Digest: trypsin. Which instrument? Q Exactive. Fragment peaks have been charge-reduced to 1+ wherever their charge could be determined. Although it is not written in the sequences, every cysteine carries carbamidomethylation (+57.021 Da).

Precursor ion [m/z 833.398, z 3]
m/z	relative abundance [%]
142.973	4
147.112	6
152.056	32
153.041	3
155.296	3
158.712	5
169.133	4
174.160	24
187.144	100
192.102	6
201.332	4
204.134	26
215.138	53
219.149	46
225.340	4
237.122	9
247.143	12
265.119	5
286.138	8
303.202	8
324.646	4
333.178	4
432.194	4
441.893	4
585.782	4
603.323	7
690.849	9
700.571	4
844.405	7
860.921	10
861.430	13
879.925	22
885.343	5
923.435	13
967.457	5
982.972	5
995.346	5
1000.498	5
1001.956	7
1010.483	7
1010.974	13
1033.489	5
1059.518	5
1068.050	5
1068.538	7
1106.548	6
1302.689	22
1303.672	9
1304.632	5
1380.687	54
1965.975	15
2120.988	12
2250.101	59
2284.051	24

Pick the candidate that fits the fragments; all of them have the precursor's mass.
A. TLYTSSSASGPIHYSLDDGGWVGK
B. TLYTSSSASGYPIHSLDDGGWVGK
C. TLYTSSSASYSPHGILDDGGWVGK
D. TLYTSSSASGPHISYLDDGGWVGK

Answer: B (TLYTSSSASGYPIHSLDDGGWVGK). Ion types: b and y; matched: 12 for A, 15 for B, 11 for C and 11 for D.

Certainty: 99%
Interpreted peaks:
a2 187.144
y13 1380.687
b2 215.138
y2 204.134
y22 2284.051
y17++ 879.925
y18++ 923.435
y21 2120.988
y13++ 690.849
YT-CO internal 237.122
y3 303.202
y16++ 844.405
y6 603.323
y20-NH3++ 1001.956
y20++ 1010.483
y1 147.112
YT internal 265.119
y10 1033.489
y11++ 585.782